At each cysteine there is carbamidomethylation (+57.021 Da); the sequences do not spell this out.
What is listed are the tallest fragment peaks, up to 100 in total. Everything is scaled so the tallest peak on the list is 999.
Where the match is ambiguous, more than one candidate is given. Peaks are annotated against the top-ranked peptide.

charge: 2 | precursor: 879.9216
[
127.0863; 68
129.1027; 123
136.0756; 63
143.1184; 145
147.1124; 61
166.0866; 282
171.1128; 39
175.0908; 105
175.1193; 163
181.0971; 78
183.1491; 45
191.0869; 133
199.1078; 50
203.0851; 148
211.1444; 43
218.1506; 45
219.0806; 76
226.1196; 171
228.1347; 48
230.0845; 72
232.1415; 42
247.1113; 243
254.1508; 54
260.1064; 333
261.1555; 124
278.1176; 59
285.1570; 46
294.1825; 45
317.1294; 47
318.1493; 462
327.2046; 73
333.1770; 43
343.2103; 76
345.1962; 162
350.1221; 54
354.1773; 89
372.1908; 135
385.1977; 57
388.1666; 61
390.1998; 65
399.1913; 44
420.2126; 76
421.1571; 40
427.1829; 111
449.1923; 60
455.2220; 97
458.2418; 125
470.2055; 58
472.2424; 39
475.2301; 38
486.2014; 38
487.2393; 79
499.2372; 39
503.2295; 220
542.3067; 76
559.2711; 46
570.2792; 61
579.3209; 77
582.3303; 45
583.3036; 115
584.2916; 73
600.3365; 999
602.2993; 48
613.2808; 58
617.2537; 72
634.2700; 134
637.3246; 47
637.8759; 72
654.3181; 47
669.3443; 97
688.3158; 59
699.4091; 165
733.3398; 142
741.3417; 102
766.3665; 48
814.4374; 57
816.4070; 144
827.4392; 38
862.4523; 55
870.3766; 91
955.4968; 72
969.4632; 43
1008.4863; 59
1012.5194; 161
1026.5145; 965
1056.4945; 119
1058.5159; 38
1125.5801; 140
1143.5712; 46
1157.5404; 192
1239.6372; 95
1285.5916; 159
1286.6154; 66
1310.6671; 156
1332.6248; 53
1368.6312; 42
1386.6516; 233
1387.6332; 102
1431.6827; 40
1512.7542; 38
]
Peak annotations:
ion	m/z
y1 +K	147.1124
y2 +N	261.1555
y3 +E	390.1998
y5 +PI	600.3365
y6 +V	699.4091
y7 +D	814.4374
y9 +PD	1026.5145
y10 +V	1125.5801
y11 +N	1239.6372
y12 +A	1310.6671
y14 +AM	1512.7542
b2 +VM[Oxidation]	247.1113
b3 +A	318.1493
b4 +M	449.1923
b6 +AN	634.2700
b7 +V	733.3398
y1-H2O	129.1027
y3-H2O	372.1908
y5-H2O	582.3303
y5-NH3	583.3036
y9-H2O	1008.4863
b3-CH4SO	254.1508
b6-NH3	617.2537
b7-CH4SO	669.3443
int(ANV)	285.1570
int(MAN)	317.1294
int(M[Oxidation]AM)	350.1221
int(AMAN)	388.1666
int(M[Oxidation]AMA)	421.1571
int(VPDD)	427.1829
int(PDDVPI)	637.3246
Matches:
  VM[Oxidation]AMANVPDDVPIENK	firm
Mass error: -2.4 ppm; Protein: Protein translocase subunit SecA (secA, A0ABY3Z7G9); Precursor neutral mass: 1757.829 Da; Order not fixed by the main ion series: V1-M2, P8-D9, P12-I13

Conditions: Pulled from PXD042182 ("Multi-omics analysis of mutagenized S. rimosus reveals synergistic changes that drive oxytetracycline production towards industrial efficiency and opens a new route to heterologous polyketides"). The sample material stems from Streptomyces rimosus subsp. rimosus. Recorded for this sample: material: cells. Protein digestion was performed with trypsin. Spectra from Q Exactive HF. Multiply charged fragments may be listed at their singly charged m/z, since the data were charge-deconvoluted.